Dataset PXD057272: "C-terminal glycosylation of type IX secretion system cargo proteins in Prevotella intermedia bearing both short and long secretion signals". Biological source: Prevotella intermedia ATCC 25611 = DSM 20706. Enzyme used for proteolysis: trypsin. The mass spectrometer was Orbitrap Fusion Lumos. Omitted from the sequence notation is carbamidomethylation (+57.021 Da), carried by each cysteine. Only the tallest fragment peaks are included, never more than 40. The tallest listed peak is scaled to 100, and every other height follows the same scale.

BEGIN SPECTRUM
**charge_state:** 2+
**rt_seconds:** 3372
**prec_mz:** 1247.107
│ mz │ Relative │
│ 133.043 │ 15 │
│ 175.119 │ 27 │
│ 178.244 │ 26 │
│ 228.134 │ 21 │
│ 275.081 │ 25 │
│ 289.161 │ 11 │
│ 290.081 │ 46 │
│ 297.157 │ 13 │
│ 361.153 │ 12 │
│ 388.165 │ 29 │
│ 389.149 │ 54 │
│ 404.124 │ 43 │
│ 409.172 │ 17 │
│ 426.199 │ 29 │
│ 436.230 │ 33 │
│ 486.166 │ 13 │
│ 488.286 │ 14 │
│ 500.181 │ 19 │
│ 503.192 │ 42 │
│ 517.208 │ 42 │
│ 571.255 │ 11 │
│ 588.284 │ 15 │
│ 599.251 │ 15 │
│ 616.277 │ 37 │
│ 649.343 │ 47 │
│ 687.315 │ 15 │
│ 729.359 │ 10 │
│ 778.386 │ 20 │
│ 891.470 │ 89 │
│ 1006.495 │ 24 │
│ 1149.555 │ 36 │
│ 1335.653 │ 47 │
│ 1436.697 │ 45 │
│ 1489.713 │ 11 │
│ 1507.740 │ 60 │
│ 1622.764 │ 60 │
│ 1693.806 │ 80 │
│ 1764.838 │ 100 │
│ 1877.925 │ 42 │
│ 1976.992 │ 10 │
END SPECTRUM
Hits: {"LNCEVIAADATSVE[+14.0157]DLENVFNR": 0.90}
Modifications: methylation on E14
Calculated monoisotopic mass: 2492.1853 Da
Share of listed intensity explained: 88%
Bond coverage: 18 of 21
Observed mass: 2492.199 Da
Peak assignments: 175.119 (y1+), 289.161 (y2+), 436.230 (y3+), 649.343 (y5+), 778.386 (y6+), 891.470 (y7+), 1006.495 (y8+), 1149.555 (y9+), 1335.653 (y11+), 1436.697 (y12+), 1507.740 (y13+), 1622.764 (y14+), 1693.806 (y15+), 1764.838 (y16+), 1877.925 (y17+), 1976.992 (y18+), 228.134 (b2+), 388.165 (b3+), 517.208 (b4+), 616.277 (b5+), 729.359 (b6+), 500.181 (b4-NH3+), 599.251 (b5-NH3+), 588.284 (a5+), 275.081 (int NC), 290.081 (int CE), 389.149 (int CEV), 404.124 (int NCE), 503.192 (int NCEV), 133.043 (Imm-C(cam))